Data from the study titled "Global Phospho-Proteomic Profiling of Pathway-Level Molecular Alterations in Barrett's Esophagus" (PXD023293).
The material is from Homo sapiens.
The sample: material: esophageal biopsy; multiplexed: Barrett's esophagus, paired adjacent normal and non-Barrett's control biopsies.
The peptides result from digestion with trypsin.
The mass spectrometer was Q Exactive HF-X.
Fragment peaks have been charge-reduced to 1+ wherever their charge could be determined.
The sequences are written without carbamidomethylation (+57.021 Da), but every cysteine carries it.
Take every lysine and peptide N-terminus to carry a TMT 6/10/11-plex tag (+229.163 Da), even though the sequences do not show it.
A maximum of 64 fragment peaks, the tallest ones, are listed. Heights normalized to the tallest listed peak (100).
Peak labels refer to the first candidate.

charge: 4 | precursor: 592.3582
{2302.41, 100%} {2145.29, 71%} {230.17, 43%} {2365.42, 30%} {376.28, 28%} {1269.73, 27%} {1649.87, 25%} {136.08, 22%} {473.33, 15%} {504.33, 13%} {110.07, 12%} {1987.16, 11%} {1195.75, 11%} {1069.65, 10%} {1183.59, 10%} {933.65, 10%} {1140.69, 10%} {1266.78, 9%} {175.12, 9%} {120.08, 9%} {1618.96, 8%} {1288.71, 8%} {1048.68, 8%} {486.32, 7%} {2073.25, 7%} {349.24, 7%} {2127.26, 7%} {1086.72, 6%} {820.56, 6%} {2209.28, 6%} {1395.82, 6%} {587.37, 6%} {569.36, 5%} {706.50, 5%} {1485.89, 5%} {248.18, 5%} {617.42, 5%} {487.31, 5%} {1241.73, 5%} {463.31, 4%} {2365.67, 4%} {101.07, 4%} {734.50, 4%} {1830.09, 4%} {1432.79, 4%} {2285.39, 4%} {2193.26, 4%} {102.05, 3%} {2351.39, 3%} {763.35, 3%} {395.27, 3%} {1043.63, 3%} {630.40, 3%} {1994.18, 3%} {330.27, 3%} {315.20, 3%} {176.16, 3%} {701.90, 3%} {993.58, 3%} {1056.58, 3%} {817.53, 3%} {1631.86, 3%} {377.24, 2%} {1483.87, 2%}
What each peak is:
mz,ion
376.28,y1+ +K
473.33,y2+ +P
630.40,y7++
1485.89,y9+ +PE
377.24,b1+ +F
734.50,b2+ +K
817.53,b3-CH4SO+
1043.63,b5-CH4SO+
1288.71,b7-CH4SO+
1830.09,b10-CH4SO+
349.24,a1+
706.50,a2+
102.05,Imm-E
120.08,Imm-F
230.17,whole tag
Best candidate: FKM(+15.99)PEMNIKAPK
Confidence: high, 85%
Next best: none
Explained intensity: 21%; Backbone bonds with an ion: 6 of 11; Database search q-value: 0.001; From protein: Neuroblast differentiation-associated protein AHNAK (AHNAK, Q09666); Measured neutral mass: 2365.404 Da